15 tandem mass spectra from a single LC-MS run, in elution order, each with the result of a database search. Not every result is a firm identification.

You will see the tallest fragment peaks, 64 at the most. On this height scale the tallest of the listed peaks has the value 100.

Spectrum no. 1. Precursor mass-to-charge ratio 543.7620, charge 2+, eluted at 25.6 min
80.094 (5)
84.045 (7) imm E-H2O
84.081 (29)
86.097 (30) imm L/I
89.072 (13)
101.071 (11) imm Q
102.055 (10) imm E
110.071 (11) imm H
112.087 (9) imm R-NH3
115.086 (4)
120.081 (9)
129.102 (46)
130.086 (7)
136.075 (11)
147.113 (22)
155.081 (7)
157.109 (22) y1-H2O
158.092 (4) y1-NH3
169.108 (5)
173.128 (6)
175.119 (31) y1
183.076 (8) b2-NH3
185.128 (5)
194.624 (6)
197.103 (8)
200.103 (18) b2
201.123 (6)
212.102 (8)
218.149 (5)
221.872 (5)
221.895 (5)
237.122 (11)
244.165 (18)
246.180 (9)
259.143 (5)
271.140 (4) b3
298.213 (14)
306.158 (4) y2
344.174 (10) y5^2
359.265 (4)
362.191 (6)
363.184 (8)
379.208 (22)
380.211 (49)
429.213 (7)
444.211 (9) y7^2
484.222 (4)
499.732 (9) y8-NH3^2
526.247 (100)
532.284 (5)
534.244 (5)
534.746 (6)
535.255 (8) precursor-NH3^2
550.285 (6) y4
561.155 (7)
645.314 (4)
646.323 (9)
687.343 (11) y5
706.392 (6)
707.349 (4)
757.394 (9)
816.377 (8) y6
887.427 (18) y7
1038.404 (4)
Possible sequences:
1) AQAEHMLMR | 0.99
Modifications: none
Molecular formula: C44H75N15O13S2
Neutral mass: 1085.509 Da
Order taken from the database: A1-Q2, M6-L7

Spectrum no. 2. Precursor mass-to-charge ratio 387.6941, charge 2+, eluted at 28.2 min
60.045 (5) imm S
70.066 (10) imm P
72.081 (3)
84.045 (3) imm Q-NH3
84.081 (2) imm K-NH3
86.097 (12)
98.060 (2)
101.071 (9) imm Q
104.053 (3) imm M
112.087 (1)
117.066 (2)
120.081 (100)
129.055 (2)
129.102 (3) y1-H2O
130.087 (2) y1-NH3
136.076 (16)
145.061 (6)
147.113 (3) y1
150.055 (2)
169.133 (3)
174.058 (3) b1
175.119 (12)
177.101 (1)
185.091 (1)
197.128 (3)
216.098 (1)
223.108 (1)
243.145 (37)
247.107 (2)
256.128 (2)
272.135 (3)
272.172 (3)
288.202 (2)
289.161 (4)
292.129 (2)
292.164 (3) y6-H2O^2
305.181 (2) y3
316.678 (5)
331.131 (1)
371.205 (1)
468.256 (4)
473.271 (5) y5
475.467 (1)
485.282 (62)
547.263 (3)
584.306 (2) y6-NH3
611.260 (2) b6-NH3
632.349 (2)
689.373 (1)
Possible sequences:
1) [Acetyl]-MQPASAK | 0.90
Modifications: acetylation on the N-terminus
Molecular formula: C32H55N9O11S
Neutral mass: 773.374 Da
Order taken from the database: P3-A4, S5-A6

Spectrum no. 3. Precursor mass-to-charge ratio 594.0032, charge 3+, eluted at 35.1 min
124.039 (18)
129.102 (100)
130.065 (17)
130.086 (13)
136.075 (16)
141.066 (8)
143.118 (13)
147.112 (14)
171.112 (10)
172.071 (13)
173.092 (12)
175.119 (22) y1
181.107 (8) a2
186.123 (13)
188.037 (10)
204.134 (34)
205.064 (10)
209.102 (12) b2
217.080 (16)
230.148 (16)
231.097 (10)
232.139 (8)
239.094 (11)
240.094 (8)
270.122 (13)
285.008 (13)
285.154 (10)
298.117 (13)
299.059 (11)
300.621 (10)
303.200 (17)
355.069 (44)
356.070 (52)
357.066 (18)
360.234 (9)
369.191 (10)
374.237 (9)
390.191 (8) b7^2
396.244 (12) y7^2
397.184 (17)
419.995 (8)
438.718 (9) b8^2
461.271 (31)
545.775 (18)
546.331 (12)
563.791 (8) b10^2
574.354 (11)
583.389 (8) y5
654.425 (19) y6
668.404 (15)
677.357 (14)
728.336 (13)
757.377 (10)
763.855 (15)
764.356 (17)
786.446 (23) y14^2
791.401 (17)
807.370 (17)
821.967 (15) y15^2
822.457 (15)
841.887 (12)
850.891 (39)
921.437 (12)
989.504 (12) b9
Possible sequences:
1) HAEGRVEPIHAVVLPR | 0.90
Modifications: none
Molecular formula: C79H130N26O21
Neutral mass: 1778.988 Da
Order taken from the database: E3-E7, V12-P15

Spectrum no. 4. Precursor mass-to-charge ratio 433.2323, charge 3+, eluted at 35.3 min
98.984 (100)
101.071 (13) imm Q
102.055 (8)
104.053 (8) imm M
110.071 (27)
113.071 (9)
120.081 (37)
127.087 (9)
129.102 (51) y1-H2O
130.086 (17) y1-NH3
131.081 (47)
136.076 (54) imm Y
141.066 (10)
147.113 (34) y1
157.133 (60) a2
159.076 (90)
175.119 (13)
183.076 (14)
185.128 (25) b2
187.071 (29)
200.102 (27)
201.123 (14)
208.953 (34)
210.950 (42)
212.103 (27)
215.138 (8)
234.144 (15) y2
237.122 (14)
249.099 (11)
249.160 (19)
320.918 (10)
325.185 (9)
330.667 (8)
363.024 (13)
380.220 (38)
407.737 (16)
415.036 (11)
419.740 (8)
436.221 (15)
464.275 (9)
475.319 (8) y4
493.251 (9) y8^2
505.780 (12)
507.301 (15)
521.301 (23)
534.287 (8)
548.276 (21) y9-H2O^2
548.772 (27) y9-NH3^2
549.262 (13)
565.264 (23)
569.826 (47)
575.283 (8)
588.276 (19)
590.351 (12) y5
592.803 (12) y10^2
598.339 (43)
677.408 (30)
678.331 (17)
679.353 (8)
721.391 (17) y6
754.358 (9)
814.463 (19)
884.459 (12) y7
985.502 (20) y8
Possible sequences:
1) LAQTYMDKLSK | 0.99
Modifications: none
Molecular formula: C57H96N14O18S
Neutral mass: 1296.675 Da
Order taken from the database: K8-L9

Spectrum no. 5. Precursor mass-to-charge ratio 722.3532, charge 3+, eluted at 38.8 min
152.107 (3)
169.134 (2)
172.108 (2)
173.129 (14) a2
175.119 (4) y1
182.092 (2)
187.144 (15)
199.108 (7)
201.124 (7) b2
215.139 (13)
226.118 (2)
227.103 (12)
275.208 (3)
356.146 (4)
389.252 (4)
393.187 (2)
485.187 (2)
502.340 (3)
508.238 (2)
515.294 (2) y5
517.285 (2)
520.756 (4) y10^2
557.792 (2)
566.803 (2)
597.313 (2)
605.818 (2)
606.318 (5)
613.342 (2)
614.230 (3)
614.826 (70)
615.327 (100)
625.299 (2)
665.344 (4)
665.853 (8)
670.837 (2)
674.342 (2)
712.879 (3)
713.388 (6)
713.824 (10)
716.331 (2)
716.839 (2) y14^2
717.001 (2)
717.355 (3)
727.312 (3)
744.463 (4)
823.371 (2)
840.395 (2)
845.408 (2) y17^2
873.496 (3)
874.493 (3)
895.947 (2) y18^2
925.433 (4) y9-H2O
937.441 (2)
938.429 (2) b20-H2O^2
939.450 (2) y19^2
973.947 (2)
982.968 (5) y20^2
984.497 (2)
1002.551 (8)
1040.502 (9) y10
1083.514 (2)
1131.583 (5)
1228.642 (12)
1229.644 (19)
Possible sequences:
1) SLSSTGSLPSHAPPSEDAATPR | 0.90
Modifications: none
Molecular formula: C90H145N27O35
Neutral mass: 2164.038 Da
Order taken from the database: S1-L2, G6-L8, P9-A12, P13-D17, A18-P21
Probably mixed in: LTPEEEEILNKK/2 at m/z 721.89, with b2 215.14, y2 275.21, y3 389.25, y6 744.46, y8 1002.55, y9 1131.58, y10 1228.64

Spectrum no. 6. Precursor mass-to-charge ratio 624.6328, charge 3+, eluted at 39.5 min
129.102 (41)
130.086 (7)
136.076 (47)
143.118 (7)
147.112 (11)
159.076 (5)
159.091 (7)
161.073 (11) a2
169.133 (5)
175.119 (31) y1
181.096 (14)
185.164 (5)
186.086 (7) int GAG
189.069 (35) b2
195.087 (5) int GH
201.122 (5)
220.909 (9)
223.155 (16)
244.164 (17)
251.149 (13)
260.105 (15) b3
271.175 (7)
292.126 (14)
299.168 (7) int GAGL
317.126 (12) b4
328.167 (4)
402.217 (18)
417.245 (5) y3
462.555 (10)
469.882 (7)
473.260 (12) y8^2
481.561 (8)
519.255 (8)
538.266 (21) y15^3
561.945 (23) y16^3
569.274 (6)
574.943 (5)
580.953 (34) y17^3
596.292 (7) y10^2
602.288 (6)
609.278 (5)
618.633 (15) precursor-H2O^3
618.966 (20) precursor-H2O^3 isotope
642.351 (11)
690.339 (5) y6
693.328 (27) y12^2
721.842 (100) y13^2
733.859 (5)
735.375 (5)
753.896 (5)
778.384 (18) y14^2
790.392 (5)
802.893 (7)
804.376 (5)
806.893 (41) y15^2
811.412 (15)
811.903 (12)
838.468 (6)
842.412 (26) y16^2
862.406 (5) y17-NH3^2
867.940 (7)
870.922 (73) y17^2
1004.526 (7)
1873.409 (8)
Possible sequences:
1) MGAGLGHGMDRVGSEIER | 0.99
Modifications: none
Molecular formula: C75H126N26O26S2
Neutral mass: 1870.877 Da
Order taken from the database: H7-G8, M9-D10, R11-V12, G13-E15, I16-E17

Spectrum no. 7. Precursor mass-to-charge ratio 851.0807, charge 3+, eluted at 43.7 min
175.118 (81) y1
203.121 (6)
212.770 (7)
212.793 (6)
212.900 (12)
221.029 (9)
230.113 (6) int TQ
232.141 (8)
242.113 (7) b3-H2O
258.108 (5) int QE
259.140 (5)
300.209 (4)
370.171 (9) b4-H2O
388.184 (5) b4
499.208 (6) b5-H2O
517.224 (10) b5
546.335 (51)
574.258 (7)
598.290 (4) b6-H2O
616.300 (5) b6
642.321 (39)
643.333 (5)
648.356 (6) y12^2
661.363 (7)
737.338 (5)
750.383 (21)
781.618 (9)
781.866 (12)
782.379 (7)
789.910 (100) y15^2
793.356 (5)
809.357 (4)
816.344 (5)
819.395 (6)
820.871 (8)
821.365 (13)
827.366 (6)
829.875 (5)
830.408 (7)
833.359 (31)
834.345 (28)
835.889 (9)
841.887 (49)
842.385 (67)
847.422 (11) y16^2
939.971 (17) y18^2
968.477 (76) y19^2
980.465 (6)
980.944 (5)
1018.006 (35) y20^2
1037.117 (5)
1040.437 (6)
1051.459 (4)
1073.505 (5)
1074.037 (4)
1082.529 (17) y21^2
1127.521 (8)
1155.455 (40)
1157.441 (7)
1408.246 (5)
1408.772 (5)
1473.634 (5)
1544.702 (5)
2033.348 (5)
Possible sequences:
1) TGTQEVGGQDPGEAVQPCRQPLGAR | 0.90
Modifications: none
Molecular formula: C104H171N35O38S
Neutral mass: 2550.220 Da
Order taken from the database: T1-Q4, G8-Q9, P11-E13, A14-A24

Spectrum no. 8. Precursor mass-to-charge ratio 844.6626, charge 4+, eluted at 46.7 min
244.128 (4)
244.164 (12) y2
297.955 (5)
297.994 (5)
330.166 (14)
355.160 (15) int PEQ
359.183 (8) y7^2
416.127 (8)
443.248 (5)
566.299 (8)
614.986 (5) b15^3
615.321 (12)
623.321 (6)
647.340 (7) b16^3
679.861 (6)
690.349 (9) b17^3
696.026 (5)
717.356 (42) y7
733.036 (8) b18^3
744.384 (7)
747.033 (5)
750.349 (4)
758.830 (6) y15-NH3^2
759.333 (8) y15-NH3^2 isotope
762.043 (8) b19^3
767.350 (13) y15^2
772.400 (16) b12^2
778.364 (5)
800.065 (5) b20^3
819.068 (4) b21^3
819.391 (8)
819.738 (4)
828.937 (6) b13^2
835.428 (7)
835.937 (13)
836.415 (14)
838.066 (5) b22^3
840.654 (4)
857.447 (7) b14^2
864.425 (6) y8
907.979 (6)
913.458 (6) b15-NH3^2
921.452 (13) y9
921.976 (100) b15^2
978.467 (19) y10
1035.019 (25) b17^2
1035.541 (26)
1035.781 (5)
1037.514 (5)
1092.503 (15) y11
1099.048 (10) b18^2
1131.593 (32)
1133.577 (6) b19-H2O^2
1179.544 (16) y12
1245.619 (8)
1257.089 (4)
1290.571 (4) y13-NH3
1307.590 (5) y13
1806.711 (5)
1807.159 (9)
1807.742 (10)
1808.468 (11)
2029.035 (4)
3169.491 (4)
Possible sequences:
1) REYKPKPREPFDLGEPEQSNGGFPCTTAPK | 0.90
Modifications: none
Molecular formula: C149H227N41O47S
Neutral mass: 3374.621 Da
Order taken from the database: R1-D12, P24-A28, P29-K30

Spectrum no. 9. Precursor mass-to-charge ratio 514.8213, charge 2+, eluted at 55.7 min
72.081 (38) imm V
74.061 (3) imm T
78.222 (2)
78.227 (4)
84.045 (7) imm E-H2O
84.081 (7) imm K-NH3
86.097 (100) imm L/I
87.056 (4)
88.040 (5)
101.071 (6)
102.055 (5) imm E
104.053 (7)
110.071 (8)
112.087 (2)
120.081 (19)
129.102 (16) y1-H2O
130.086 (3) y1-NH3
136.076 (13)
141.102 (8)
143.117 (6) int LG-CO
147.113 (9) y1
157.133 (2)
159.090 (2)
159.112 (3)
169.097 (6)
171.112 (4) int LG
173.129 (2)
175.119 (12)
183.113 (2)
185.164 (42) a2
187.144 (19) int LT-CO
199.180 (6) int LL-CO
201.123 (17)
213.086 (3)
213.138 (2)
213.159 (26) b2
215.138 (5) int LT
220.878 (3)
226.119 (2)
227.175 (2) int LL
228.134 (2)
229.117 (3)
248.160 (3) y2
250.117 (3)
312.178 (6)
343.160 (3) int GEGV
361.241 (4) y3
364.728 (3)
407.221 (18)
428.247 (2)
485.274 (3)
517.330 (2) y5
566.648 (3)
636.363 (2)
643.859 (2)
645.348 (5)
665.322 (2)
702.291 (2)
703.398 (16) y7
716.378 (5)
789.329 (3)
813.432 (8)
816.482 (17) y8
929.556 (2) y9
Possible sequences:
1) VLLGEGVLTK | 0.50
2) VLIGEGVLTK | 0.50
Mass alone cannot separate the I and L versions.
Neutral mass: 1027.628 Da

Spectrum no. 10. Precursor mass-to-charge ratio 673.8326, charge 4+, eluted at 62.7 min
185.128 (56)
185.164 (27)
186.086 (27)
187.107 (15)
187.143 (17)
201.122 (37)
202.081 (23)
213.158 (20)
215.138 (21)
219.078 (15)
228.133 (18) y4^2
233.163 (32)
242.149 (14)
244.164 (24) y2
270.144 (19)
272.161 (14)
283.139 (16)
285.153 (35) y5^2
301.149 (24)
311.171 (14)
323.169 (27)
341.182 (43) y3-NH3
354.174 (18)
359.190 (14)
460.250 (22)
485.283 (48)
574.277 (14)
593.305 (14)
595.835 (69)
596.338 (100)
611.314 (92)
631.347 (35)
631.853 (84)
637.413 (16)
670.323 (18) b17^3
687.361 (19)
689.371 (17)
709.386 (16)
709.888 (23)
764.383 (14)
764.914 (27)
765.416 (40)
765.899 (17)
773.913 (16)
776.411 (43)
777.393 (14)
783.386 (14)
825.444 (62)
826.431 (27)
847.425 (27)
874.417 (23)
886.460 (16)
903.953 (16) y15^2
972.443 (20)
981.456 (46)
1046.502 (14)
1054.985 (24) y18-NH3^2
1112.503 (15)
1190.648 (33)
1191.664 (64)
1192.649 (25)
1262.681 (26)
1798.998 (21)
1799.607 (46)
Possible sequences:
1) QRPQGGDFMRFLPMFLSDNPNPK | 0.90
Modifications: none
Molecular formula: C120H182N34O33S2
Neutral mass: 2691.301 Da
Order taken from the database: Q1-F8, M9-S17, P20-N21, P22-K23

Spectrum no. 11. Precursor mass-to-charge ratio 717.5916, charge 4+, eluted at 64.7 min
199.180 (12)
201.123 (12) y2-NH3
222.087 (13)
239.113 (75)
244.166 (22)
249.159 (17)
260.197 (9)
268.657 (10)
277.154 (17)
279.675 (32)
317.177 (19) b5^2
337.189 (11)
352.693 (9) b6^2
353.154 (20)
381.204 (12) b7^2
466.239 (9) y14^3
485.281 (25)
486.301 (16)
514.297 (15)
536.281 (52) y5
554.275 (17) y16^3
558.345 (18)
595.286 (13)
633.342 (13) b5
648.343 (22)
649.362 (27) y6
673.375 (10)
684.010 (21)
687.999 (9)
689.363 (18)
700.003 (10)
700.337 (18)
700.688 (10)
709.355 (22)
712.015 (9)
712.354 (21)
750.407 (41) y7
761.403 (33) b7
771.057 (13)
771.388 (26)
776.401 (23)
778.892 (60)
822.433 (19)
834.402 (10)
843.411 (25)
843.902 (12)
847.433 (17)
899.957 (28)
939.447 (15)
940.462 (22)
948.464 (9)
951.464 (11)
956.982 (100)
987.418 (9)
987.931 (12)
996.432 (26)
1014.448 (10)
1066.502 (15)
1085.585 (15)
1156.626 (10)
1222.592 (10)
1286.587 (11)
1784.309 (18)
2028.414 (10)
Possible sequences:
1) KLLMM[Oxidation]AGIDDCYTSARGCTATLGNFAK | 0.65
2) KLLM[Oxidation]MAGIDDCYTSARGCTATLGNFAK | 0.25
Too few site-determining ions to place the modification firmly.
Neutral mass: 2866.337 Da

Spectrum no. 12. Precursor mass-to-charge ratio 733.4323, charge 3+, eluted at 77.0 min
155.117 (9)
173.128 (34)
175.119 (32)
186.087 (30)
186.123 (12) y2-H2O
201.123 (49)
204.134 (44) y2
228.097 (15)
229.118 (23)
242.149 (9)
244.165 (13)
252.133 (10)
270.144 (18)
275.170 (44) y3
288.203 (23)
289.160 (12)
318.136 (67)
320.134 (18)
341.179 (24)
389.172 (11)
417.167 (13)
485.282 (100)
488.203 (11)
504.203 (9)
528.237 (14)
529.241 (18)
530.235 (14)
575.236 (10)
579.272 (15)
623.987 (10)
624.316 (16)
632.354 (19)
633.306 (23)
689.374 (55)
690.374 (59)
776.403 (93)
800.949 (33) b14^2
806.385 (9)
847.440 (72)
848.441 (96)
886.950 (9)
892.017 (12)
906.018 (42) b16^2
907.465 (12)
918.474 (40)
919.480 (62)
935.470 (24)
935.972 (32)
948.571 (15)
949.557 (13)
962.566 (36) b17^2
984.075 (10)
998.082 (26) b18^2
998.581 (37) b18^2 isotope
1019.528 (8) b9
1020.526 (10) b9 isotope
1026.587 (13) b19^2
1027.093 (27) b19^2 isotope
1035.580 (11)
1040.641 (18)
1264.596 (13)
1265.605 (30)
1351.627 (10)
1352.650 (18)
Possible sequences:
1) MFLRGDSVIVVLRNPLIAGK | 0.90
Modifications: none
Molecular formula: C100H172N28O25S
Neutral mass: 2197.275 Da
Order taken from the database: M1-I9, V10-N14, P15-L16

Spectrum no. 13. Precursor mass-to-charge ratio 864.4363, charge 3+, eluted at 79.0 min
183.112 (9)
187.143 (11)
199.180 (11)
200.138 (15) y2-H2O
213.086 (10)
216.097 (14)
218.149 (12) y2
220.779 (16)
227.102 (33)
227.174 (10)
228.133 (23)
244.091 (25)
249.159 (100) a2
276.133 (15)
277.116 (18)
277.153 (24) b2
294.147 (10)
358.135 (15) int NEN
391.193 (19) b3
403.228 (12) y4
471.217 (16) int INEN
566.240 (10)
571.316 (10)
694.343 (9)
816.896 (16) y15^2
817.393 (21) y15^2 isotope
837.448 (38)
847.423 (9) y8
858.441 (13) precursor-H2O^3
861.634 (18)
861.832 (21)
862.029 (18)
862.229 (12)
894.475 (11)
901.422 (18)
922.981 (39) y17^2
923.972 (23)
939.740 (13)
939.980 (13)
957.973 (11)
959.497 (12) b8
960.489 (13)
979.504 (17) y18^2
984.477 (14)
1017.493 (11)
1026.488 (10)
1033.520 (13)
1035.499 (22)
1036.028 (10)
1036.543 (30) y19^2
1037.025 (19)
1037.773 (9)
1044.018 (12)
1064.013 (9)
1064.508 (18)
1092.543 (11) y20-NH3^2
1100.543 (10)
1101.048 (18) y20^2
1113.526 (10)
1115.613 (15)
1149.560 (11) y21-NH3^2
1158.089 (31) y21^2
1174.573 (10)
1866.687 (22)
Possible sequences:
1) YINENLIVNTDELGRDCLINAAK | 0.90
Modifications: none
Molecular formula: C111H183N31O38S
Neutral mass: 2590.287 Da
Order taken from the database: Y1-I2, I7-V8, N9-R15, D16-I19, N20-A21, A22-K23

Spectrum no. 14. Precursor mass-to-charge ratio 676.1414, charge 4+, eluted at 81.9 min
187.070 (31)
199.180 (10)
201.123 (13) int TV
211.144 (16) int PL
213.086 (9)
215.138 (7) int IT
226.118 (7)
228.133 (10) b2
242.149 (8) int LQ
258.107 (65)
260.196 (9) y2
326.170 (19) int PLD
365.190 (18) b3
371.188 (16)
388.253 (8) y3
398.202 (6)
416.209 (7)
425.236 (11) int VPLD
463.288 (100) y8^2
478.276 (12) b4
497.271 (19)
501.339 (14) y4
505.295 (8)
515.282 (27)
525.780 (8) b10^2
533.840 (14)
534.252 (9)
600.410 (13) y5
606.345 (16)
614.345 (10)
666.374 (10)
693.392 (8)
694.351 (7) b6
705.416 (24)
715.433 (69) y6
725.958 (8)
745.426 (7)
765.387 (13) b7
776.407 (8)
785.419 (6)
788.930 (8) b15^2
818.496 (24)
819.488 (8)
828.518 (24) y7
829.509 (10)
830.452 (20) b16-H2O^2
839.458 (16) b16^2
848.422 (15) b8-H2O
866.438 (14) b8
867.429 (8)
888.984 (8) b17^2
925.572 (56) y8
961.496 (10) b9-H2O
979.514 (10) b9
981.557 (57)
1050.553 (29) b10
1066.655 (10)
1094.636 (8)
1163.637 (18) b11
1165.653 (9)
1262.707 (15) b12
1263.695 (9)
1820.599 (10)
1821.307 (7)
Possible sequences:
1) VQHITDATLAIVKGETVPLDVLQIK | 0.99
Modifications: none
Molecular formula: C122H209N31O37
Neutral mass: 2700.536 Da
Order taken from the database: V1-Q2, T5-D6, K13-E15, I24-K25
Probably mixed in: DAAIYLVTSLASK/2 at m/z 676.38, with b2 187.07, b3 258.11, b4 371.19, y5 505.30, b5 534.25, y6 606.35, y7 705.42, y8 818.50, y9 981.56, y10 1094.64

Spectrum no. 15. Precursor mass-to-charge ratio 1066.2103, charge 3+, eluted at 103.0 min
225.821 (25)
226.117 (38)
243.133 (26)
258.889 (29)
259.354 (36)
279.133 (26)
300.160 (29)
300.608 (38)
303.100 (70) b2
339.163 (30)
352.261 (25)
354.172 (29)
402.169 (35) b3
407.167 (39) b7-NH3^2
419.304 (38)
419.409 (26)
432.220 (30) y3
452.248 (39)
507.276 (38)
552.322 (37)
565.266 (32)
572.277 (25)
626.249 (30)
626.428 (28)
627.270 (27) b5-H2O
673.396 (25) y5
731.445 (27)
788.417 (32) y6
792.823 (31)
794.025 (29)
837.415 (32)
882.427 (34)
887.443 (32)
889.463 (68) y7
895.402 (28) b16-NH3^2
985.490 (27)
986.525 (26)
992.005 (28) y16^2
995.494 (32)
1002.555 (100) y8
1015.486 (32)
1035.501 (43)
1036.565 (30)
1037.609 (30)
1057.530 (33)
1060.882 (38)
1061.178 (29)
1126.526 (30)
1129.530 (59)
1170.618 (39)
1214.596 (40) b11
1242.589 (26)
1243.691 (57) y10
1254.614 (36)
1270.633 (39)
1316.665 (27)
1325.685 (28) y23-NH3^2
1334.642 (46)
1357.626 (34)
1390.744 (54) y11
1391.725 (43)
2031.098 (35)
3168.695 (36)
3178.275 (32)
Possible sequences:
1) [Acetyl]-MEVKDANSALLSNYEVFQLLTDLKEQR | 0.90
Modifications: acetylation on the N-terminus
Molecular formula: C140H226N36O47S
Neutral mass: 3195.609 Da
Order taken from the database: M1-E2, K4-L11, S12-V16, Q18-L19, L23-K24, E25-R27

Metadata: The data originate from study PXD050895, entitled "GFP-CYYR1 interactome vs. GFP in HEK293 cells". This one is from Homo sapiens. The sample: strain: HEK293; material: cell lysate; extract: GFP-Trap affinity pull-down. Protease: trypsin. For these measurements the instrument was Q Exactive HF-X and fragmentation was done by HCD.